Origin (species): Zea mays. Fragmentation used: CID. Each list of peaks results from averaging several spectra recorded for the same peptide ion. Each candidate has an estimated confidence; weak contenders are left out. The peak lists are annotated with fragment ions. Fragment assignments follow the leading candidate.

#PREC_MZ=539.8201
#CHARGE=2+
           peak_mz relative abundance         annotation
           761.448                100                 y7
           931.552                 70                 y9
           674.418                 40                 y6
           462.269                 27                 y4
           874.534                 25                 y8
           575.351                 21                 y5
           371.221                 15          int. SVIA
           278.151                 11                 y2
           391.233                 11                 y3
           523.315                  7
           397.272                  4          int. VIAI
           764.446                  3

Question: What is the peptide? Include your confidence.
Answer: FGLSVIAIMK
Match confidence: firm
Other candidates: none

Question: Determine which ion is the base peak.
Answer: The m/z 761.448 peak is y7, meaning the last 7 residues (SVIAIMK), charge 1+.